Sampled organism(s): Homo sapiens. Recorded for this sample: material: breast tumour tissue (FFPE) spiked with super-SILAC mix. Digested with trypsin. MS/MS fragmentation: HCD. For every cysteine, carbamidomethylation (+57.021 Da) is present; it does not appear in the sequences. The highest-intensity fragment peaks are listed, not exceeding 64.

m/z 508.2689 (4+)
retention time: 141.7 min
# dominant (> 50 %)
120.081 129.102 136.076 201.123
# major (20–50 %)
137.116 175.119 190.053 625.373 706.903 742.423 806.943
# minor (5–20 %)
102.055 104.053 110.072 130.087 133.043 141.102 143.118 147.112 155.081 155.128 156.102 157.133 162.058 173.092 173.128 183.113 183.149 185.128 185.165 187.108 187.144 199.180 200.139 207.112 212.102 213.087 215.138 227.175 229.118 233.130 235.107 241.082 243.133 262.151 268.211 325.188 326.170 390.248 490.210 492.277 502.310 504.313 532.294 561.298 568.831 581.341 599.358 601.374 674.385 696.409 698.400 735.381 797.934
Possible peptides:
- [+42.0106]-M[+15.9949]DIEAYLERIGYKKSR: 0.99
Intensity explained: 34%; Cleavages seen: 10 of 15; Protein match: Arylamine N-acetyltransferase 1 (NAT1, P18440); Organism: Homo sapiens; Neutral mass: 2029.046 Da
Peak identities: [(102.055, "imm E"), (104.053, "imm M"), (136.076, "imm Y"), (162.058, "a1"), (175.119, "y1"), (190.053, "b1"), (241.082, "b2-CH4SO"), (262.151, "y2"), (390.248, "y3"), (504.313, "y8++"), (568.831, "y9++"), (625.373, "y10++"), (706.903, "y11++"), (742.423, "y12++"), (797.934, "y13-H2O++"), (806.943, "y13++")]